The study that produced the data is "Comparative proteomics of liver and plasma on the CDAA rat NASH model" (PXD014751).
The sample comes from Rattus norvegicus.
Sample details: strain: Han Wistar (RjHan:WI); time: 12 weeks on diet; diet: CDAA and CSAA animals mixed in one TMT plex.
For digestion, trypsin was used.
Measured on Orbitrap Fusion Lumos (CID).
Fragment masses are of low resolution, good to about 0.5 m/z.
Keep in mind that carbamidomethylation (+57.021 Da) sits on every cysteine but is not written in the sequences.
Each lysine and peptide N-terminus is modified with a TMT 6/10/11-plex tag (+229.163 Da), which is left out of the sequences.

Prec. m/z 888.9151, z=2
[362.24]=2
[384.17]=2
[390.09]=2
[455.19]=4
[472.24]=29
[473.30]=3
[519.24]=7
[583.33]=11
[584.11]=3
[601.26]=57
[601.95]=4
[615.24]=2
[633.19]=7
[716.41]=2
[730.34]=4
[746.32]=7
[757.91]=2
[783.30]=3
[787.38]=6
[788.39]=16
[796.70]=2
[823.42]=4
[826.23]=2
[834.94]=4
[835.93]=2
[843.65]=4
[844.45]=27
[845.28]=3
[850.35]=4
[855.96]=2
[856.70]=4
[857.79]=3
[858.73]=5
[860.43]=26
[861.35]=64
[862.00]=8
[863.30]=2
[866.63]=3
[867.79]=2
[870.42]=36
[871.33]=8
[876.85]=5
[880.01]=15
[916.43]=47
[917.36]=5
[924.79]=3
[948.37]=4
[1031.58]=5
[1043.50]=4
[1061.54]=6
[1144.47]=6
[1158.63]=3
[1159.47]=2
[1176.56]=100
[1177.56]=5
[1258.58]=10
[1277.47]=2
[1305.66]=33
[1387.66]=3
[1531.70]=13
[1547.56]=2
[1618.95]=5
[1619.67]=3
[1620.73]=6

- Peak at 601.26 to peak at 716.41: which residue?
  The gap comes to 115.15. The residue that fits is aspartate (D), residue mass 115.03.

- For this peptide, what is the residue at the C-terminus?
  It is arginine (R).

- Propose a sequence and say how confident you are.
  CENLDSLDEPEAR (confidence 99%)

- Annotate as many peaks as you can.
  a1 362.24; b1 390.09; y4-NH3 455.19; y4 472.24; y4 M+1 473.30; b2 519.24; y5-H2O 583.33; y5 601.26; b3-H2O 615.24; b3 633.19; y6 716.41; b4 746.32; b5-NH3 844.45; b5-NH3 M+1 845.28; b5 861.35; parent-H2O 2+ 880.01; y8 916.43; y8 M+1 917.36; b6 948.37; y9 1031.58; b7-H2O 1043.50; b7 1061.54; y10 1144.47; b8-H2O 1158.63; b8 1176.56; b8 M+1 1177.56; y11 1258.58; b9 1305.66; y12 1387.66; b11 1531.70

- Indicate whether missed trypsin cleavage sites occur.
  No site was missed.

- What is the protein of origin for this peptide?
  AP-1 complex subunit beta-1 (Ap1b1, P52303), residues 433 to 445.